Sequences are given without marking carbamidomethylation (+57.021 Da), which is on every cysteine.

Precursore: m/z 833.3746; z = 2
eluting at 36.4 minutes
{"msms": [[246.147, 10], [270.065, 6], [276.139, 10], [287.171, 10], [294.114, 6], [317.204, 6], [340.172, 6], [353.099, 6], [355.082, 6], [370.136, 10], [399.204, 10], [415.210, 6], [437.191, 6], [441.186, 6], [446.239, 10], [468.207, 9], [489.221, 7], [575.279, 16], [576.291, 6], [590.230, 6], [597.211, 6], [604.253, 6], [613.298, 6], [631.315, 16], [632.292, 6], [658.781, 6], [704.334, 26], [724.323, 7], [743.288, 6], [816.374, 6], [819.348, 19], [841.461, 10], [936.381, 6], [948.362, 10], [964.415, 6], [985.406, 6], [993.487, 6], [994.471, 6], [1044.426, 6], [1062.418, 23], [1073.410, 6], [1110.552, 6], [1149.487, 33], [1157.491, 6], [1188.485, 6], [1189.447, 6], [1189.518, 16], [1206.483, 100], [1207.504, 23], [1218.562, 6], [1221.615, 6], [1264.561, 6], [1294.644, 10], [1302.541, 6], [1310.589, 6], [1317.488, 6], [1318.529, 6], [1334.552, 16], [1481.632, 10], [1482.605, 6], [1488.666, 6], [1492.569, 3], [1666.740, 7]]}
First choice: LAFQGSNEDEEEAAR - 0.99
Mods: none
Chemical formula: C68H104N20O29
Theoretical neutral mass: 1664.7278 Da
Precursor mass error: +4.1 ppm
Intensity explained: 42%
Bonds covered: 9 of 14
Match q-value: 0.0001
Taxon: Oncorhynchus mykiss
Order not shown by the fragments: L1-A2, N7-E8, E12-R15
What each peak is: y11 at 1206.483 | y10 at 1149.487 | y6 at 704.334 | y9 at 1062.418 | y7 at 819.348 | y5 at 575.279 | y12 at 1334.552 | y4 at 446.239 | y13 at 1481.632 | y11-NH3 at 1189.447 | y12-H2O^2 at 658.781 | y9-H2O at 1044.426 | y11-H2O at 1188.485

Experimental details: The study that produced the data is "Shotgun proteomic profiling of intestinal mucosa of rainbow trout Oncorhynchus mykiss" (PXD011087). Organism of origin: Oncorhynchus mykiss. Recorded for this sample: material: posterior intestinal mucosa; treatment: mock exposure (sterile tryptic soya broth); time: 3 days post exposure; extract: FASP tryptic digest. Enzyme used for proteolysis: trypsin. Spectra were acquired on TripleTOF 5600.